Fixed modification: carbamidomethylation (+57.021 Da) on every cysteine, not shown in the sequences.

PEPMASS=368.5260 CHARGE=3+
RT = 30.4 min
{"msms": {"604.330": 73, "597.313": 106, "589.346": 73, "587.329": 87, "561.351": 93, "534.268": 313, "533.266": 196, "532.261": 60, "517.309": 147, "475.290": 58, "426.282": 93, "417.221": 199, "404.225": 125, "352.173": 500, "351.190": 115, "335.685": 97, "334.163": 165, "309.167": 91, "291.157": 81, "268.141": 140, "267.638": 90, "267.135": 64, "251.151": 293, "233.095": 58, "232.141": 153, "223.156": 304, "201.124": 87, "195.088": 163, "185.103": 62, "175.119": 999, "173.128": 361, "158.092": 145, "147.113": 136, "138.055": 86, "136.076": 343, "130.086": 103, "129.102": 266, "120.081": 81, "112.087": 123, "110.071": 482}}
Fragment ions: 112.087 = imm. R-NH3 | 158.092 = y1-NH3 | 175.119 = y1 | 267.135 = y5 2+ | 404.225 = y4 | 533.266 = y5
Putative peptide: RPLM[Oxidation]GEAASR
Confidence in the match: probable
Not ruled out: -
PTMs: oxidation on M4
Elemental formula: C44H78N16O15S
Monoisotopic mass: 1102.5553 Da
Precursor mass error: +0.8 ppm
Bonds covered: 3 of 9
Species: Dehalobacter restrictus
Measured neutral mass: 1102.556 Da
Stretches of unproven order: R1-G5, A7-S9

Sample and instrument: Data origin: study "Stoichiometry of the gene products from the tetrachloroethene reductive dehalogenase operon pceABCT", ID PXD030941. This sample is of Dehalobacter restrictus origin. For digestion, trypsin was used. Data were collected with HCD fragmentation on Orbitrap Exploris 480.